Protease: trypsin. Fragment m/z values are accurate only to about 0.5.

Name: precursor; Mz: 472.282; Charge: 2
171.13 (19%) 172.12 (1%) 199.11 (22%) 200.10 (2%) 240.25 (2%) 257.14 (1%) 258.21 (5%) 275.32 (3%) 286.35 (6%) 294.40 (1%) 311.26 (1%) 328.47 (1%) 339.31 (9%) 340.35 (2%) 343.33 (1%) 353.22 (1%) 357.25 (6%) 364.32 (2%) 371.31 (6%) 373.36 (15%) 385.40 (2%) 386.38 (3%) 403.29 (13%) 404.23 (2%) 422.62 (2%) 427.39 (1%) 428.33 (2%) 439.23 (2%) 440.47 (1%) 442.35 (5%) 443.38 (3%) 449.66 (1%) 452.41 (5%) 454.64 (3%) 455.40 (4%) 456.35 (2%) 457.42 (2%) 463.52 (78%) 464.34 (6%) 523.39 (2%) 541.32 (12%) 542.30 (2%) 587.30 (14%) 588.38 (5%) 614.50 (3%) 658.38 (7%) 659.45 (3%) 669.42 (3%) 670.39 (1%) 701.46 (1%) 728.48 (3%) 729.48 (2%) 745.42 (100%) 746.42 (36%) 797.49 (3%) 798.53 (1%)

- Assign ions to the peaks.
  y7	745.42
prec-H2O 2+	463.52
y7 iso1	746.42
b2	199.11
a2	171.13
y7 2+	373.36
y5	587.30
y3	403.29
b6	541.32
b4-H2O	339.31
y6	658.38
b4	357.25
b5-H2O	452.41
a5	442.35
y5 iso1	588.38
b8	797.49
y2	275.32
y7-NH3	728.48
b7	669.42
y6 iso1	659.45
b6-H2O	523.39
b6 iso1	542.30
y3 iso1	404.23
b8 iso1	798.53
b7 iso1	670.39

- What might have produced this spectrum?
  1. VVSAIAQQK, probability 0.99

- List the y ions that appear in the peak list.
  y2, y3, y5, y6 and y7.